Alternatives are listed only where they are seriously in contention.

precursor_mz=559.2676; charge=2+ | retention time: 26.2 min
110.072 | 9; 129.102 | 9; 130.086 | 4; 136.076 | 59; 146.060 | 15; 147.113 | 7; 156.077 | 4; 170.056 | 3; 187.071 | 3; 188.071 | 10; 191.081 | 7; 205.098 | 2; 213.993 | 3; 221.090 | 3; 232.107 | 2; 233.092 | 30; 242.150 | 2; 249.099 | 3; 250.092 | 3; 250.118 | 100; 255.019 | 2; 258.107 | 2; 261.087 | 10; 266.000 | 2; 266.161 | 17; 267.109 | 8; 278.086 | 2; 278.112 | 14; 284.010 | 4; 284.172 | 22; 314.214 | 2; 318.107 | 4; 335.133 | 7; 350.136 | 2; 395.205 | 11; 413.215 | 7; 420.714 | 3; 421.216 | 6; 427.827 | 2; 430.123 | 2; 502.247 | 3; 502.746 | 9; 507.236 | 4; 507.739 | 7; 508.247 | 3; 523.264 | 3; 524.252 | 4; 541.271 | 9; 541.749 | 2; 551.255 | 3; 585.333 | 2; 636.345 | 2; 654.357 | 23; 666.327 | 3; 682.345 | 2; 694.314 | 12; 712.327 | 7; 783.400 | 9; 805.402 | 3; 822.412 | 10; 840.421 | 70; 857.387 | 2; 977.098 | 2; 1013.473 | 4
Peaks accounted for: 147.113: y1, 284.172: y2, 413.215: y3, 541.271: y4, 654.357: y5, 783.400: y6, 840.421: y7, 420.714: y7(2+), 502.247: y8(2+), 278.112: b2, 335.133: b3, 129.102: y1-H2O, 130.086: y1-NH3, 266.161: y2-H2O, 395.205: y3-H2O, 523.264: y4-H2O, 636.345: y5-H2O, 822.412: y7-H2O, 261.087: b2-NH3, 318.107: b3-NH3, 250.118: a2, 187.071: internal GE, 221.090: internal YG, 242.150: internal LQ, 249.099: internal EH-H2O, 258.107: internal QE, 267.109: internal EH, 350.136: internal YGE, 508.247: internal LQEH, 110.072: imm. H, 136.076: imm. Y
Suggested sequence: NYGELQEHK [99%]
Explained intensity: 72%
Cleavages seen: 8 of 8
Taxon: Homo sapiens

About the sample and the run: Species of origin: Homo sapiens. Fragmentation was done with HCD.